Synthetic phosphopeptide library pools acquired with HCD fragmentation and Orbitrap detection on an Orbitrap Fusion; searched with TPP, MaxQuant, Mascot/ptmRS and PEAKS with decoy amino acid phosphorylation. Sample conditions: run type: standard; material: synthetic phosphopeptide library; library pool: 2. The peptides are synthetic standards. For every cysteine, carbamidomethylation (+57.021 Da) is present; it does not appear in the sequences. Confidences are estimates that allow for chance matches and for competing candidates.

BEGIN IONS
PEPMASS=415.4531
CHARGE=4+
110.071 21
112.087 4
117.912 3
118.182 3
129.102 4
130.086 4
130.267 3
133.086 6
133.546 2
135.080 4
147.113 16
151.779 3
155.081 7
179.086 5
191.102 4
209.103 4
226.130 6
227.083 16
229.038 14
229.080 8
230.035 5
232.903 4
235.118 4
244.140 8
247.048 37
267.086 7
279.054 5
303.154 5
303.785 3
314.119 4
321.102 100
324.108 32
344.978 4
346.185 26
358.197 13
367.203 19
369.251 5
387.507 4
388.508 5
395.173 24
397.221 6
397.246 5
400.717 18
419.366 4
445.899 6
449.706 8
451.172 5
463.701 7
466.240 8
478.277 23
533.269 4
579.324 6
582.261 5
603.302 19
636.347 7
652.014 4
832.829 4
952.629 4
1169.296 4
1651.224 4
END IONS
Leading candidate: RS[+79.9663]PRPDHPGTPPHK
Assignment confidence: high, 99%
Not ruled out: none
Modified residues: phosphorylation on S2; Chemical formula: C68H108N25O22P; Theoretical neutral mass: 1657.7838 Da; Residues the ladder does not order: R1-S2, P3-D6, P11-H13
Marked peaks:
324.11 b_2
346.19 b_6-H3PO4²⁺
395.17 b_6²⁺
478.28 y_4
110.07 immonium H
367.20 y_7²⁺
603.30 int PRPDH
147.11 y_1
358.20 y_7-H2O²⁺
466.24 int PRPD
636.35 y_6
463.70 b_7²⁺
579.32 y_5
445.90 y_12³⁺
226.13 b_2-H3PO4
582.26 b_10-H2O²⁺
129.10 y_1-H2O
112.09 immonium R-NH3
130.09 y_1-NH3